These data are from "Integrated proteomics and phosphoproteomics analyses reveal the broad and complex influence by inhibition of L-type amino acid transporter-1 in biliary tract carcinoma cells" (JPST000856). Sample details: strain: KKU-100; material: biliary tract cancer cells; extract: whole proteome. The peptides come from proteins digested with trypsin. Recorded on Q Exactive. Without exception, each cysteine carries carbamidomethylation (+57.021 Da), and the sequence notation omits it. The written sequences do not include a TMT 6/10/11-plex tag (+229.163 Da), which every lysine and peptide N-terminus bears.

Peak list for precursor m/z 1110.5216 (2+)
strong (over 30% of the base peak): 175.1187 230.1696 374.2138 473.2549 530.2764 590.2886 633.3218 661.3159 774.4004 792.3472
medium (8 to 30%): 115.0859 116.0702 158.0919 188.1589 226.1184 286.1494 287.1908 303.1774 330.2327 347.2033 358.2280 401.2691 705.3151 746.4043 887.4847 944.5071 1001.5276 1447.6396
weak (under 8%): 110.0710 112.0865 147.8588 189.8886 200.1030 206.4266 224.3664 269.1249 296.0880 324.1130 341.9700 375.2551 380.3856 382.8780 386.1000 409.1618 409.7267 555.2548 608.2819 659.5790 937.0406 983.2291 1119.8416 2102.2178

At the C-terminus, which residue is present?
Arginine (R)

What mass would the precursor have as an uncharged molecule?
2219.029 Da, obtained as 2 × (m/z − 1.00728).

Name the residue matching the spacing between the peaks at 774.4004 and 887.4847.
Subtraction gives 113.0843, which matches the residue mass of leucine or isoleucine (L/I) (113.0841).

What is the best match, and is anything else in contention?
1) GADGMILGGPQSDSDTDAQR (prob. 99%)

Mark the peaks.
112.09 imm R-17, 158.09 y1-17, 175.12 y1, 200.10 int AQ, 226.12 int PQ, 230.17 cleaved tag, 286.15 y2-17, 287.19 b1, 303.18 y2, 330.23 a2, 358.23 b2, 374.21 y3, 473.25 b3, 530.28 b4, 590.29 y5, 633.32 a5, 661.32 b5, 705.32 y6, 746.40 a6, 774.40 b6, 792.35 y7, 887.48 b7, 944.51 b8, 1001.53 b9

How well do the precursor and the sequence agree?
Referenced to the computed m/z of 1110.5236, the error is -1.8 ppm.